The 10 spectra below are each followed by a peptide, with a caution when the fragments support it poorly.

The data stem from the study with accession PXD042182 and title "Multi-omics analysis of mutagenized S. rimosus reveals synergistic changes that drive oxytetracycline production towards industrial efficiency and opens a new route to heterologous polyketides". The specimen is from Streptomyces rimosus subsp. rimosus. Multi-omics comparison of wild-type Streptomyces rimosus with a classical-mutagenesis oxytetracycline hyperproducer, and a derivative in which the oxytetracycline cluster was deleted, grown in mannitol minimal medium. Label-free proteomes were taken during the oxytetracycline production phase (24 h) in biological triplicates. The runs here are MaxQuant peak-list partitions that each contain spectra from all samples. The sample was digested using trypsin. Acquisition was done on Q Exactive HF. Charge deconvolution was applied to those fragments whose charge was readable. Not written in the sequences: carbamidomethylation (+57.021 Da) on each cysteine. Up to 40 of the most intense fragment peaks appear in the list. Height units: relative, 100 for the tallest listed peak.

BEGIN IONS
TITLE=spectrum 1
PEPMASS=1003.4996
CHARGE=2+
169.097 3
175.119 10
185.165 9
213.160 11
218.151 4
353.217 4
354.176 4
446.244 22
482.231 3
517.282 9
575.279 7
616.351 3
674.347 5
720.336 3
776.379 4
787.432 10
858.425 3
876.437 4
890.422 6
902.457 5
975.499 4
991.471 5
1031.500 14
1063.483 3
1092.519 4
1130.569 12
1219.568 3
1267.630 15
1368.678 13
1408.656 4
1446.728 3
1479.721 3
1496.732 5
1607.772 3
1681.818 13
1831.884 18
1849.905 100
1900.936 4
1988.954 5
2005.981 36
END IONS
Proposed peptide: GVPAGQQTHVEDIVGEVDR, probability 99%
Chemical formula: C84H136N26O31
Matched intensity: 69%
Bonds covered: 12 of 18
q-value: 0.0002
Taxon: Streptomyces rimosus
Labelled peaks: 169.097 [int. PA], 175.119 [y1+], 185.165 [int. IV-CO], 213.160 [int. IV], 354.176 [int. PAGQ], 575.279 [y5+], 674.347 [y6+], 787.432 [y7+], 858.425 [b9-H2O+], 876.437 [b9+], 902.457 [y8+], 975.499 [b10+], 1031.500 [y9+], 1130.569 [y10+], 1219.568 [b12+], 1267.630 [y11+], 1368.678 [y12+], 1479.721 [y13-NH3+], 1496.732 [y13+], 1607.772 [y14-NH3+], 1681.818 [y15+], 1831.884 [b18+], 1849.905 [y17+]

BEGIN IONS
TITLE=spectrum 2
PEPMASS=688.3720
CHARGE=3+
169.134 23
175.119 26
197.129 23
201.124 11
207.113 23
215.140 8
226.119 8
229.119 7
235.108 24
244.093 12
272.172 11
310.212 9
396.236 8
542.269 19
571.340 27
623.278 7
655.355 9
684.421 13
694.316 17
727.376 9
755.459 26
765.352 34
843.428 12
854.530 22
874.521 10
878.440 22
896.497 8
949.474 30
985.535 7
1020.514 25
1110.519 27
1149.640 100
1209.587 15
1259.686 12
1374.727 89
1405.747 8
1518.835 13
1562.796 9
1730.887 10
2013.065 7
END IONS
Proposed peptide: RAPAPAGSGTDEVVALWLPR, probability 90%
Chemical formula: C92H147N27O27
Matched intensity: 23%
Bonds covered: 8 of 19
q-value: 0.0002
Taxon: Streptomyces rimosus
Labelled peaks: 175.119 [y1+], 226.119 [int. PAG], 272.172 [y2+], 396.236 [b4+], 571.340 [y4+], 684.421 [y5+], 755.459 [y6+], 854.530 [y7+], 1110.519 [b12+], 1209.587 [b13+]

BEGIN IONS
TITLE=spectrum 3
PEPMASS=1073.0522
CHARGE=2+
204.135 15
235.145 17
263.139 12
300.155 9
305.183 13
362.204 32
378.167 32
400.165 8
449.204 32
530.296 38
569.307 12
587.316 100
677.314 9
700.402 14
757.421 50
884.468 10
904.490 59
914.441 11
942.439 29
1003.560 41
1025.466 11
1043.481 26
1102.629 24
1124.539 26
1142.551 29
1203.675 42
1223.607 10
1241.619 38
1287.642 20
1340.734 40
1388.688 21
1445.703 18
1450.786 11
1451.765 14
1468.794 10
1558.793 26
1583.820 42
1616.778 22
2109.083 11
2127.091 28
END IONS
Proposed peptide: YVDAIDQHTVVFGIGPAGTGK, probability 99%
Chemical formula: C97H149N25O30
Matched intensity: 91%
Bonds covered: 17 of 20
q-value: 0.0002
Taxon: Streptomyces rimosus
Labelled peaks: 204.135 [y2+], 235.145 [a2+], 263.139 [b2+], 300.155 [int. DAI], 305.183 [y3+], 362.204 [y4+], 378.167 [b3+], 449.204 [b4+], 530.296 [y6+], 569.307 [y7-H2O+], 587.316 [y7+], 677.314 [b6+], 700.402 [y8+], 757.421 [y9+], 884.468 [y18++], 904.490 [y10+], 914.441 [a8+], 942.439 [b8+], 1003.560 [y11+], 1025.466 [b9-H2O+], 1043.481 [b9+], 1102.629 [y12+], 1124.539 [b10-H2O+], 1142.551 [b10+], 1203.675 [y13+], 1223.607 [b11-H2O+], 1241.619 [b11+], 1340.734 [y14+], 1388.688 [b12+], 1445.703 [b13+], 1450.786 [y15-H2O+], 1451.765 [y15-NH3+], 1468.794 [y15+], 1558.793 [b14+], 1583.820 [y16+]

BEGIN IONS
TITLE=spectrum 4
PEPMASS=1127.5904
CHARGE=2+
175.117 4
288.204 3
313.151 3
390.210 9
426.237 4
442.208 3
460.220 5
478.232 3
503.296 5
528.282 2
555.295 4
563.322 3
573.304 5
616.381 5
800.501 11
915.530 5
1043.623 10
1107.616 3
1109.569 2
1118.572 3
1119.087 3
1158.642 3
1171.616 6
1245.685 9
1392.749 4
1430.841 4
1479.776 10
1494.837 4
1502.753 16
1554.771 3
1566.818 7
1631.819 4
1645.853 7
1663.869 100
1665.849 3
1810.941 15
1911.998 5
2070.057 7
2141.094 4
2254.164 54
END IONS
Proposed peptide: IAGTTFPSSFSDKDALLIGTGR, probability 99%
Chemical formula: C100H160N26O33
Matched intensity: 80%
Bonds covered: 17 of 21
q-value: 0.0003
Taxon: Streptomyces rimosus
Labelled peaks: 175.117 [y1+], 390.210 [y4+], 426.237 [b5-H2O+], 478.232 [int. FSDK], 503.296 [y5+], 573.304 [b6-H2O+], 616.381 [y6+], 800.501 [y8+], 915.530 [y9+], 1043.623 [y10+], 1119.087 [prec-NH3++], 1158.642 [y11+], 1245.685 [y12+], 1392.749 [y13+], 1479.776 [y14+], 1566.818 [y15+], 1645.853 [y16-H2O+], 1663.869 [y16+], 1810.941 [y17+], 1911.998 [y18+], 2070.057 [y20+], 2141.094 [y21+], 2254.164 [prec+]

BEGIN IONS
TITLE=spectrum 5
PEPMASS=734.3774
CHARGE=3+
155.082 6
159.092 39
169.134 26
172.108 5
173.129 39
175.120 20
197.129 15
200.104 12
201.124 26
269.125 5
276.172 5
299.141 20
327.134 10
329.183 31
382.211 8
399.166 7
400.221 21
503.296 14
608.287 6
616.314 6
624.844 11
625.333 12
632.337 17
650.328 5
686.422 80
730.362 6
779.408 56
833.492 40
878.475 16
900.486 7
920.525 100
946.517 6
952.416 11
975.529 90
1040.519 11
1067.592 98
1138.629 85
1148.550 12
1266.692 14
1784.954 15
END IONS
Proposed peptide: YYFKPGNLGWPVFETAVGR, probability 90%
Chemical formula: C107H149N25O26
Matched intensity: 33%
Bonds covered: 8 of 18
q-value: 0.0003
Taxon: Streptomyces rimosus
Labelled peaks: 159.092 [immonium W], 175.120 [y1+], 269.125 [int. PGN], 299.141 [a2+], 327.134 [b2+], 329.183 [int. TAVG], 382.211 [int. PGNL], 503.296 [y5+], 632.337 [y6+], 779.408 [y7+], 878.475 [y8+], 975.529 [y9+], 1040.519 [b9+]

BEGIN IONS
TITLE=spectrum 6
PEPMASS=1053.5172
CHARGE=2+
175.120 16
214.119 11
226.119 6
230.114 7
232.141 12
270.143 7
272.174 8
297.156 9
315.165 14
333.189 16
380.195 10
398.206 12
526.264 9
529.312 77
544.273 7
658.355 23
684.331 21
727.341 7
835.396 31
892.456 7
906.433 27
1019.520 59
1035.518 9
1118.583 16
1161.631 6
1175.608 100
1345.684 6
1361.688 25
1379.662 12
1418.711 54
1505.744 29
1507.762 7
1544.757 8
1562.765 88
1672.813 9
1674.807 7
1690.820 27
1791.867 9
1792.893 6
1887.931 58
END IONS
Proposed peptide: GGGTSLAGQCTNAAVVIDWTK, probability 60%; else GSGLTGAGEGVGGTGTGRSGTGRR via the M+1 peak, probability 10%
Labelled peaks (best match): 526.264 [b7-H2O+], 544.273 [b7+], 1505.744 [y13+], 1544.757 [y14-H2O+], 1562.765 [y14+], 1672.813 [b18+]

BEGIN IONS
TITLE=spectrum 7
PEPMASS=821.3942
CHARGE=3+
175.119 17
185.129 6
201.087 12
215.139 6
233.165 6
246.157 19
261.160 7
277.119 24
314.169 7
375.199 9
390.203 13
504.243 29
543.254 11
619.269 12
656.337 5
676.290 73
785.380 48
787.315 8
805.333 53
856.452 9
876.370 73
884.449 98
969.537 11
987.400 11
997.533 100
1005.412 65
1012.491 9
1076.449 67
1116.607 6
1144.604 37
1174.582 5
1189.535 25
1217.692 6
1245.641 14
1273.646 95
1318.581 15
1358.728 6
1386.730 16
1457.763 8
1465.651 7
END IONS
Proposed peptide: GRVDDLEVLFELAEAEGDEEAR, probability 99%
Chemical formula: C104H164N28O41
Matched intensity: 97%
Bonds covered: 17 of 21
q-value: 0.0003
Taxon: Streptomyces rimosus
Labelled peaks: 175.119 [y1+], 185.129 [int. LA], 201.087 [int. AE], 233.165 [int. LF-CO], 246.157 [y2+], 261.160 [int. LF], 277.119 [int. FE], 314.169 [int. ELA], 375.199 [y3+], 390.203 [int. LFE], 504.243 [y4+], 543.254 [b5+], 619.269 [y5+], 656.337 [b6+], 676.290 [y6+], 785.380 [b7+], 805.333 [y7+], 856.452 [a8+], 876.370 [y8+], 884.449 [b8+], 969.537 [a9+], 987.400 [y9-H2O+], 997.533 [b9+], 1005.412 [y9+], 1076.449 [y10+], 1116.607 [a10+], 1144.604 [b10+], 1189.535 [y11+], 1245.641 [a11+], 1273.646 [b11+], 1318.581 [y12+], 1358.728 [a12+], 1386.730 [b12+], 1457.763 [b13+], 1465.651 [y13+]

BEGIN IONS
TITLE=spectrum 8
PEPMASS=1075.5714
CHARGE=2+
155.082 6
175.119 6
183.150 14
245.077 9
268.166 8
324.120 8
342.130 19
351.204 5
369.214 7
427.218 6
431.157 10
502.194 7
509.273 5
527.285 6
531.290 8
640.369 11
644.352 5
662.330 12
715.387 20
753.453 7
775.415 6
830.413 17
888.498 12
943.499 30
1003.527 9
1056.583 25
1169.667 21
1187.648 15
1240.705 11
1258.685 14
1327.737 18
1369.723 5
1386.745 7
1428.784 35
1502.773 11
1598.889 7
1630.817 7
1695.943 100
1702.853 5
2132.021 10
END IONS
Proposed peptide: EDPIPGITSALIIDAAQAAGAR, probability 99%
Chemical formula: C93H156N26O32
Matched intensity: 66%
Bonds covered: 14 of 21
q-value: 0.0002
Taxon: Streptomyces rimosus
Labelled peaks: 155.082 [int. PG], 175.119 [y1+], 245.077 [b2+], 268.166 [int. IPG], 324.120 [b3-H2O+], 342.130 [b3+], 369.214 [int. PGIT], 527.285 [int. PGITSA], 644.352 [y7+], 715.387 [y8+], 830.413 [y9+], 943.499 [y10+], 1056.583 [y11+], 1169.667 [y12+], 1240.705 [y13+], 1327.737 [y14+], 1428.784 [y15+], 1598.889 [y17+], 1695.943 [y18+]

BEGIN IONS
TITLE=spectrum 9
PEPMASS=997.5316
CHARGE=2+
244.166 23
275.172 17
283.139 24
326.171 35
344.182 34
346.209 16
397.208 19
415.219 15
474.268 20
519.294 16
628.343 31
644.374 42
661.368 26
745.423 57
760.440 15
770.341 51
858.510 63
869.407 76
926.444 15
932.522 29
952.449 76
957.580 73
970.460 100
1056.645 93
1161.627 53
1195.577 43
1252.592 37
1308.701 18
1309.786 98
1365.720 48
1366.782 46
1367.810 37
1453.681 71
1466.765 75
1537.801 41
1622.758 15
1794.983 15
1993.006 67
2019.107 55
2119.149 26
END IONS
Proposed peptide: LTELATGFTQTAVAAGAFPK, probability 99%
Chemical formula: C91H144N22O28
Matched intensity: 25%
Bonds covered: 11 of 19
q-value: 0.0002
Taxon: Streptomyces rimosus
Labelled peaks: 244.166 [y2+], 326.171 [b3-H2O+], 344.182 [b3+], 415.219 [int. TELA], 519.294 [y5+], 661.368 [y7+], 760.440 [y8+], 932.522 [y10+], 1161.627 [y12+], 1308.701 [y13+], 1365.720 [y14+], 1466.765 [y15+], 1537.801 [y16+]

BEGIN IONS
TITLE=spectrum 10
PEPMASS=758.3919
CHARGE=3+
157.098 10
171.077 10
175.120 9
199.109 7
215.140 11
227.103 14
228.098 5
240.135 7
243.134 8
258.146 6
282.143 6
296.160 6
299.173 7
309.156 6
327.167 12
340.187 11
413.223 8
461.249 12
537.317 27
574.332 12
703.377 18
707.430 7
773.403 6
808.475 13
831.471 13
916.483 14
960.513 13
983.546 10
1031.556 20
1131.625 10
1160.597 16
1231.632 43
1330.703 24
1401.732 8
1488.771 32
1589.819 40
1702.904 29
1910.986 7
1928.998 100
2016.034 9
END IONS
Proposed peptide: VGTSPELTSAVAEAEKELGATGR, probability 99%
Chemical formula: C95H161N27O37
Matched intensity: 81%
Bonds covered: 18 of 22
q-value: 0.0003
Taxon: Streptomyces rimosus
Labelled peaks: 157.098 [b2+], 175.120 [y1+], 199.109 [int. PE-CO], 215.140 [int. LT], 227.103 [int. PE], 240.135 [b3-H2O+], 243.134 [int. EL], 258.146 [b3+], 327.167 [b4-H2O+], 340.187 [int. PEL], 461.249 [y5+], 574.332 [y6+], 703.377 [y7+], 831.471 [y8+], 916.483 [y18++], 960.513 [y9+], 1031.556 [y10+], 1160.597 [y11+], 1231.632 [y12+], 1330.703 [y13+], 1401.732 [y14+], 1488.771 [y15+], 1589.819 [y16+], 1702.904 [y17+], 1910.986 [y19-H2O+], 1928.998 [y19+], 2016.034 [y20+]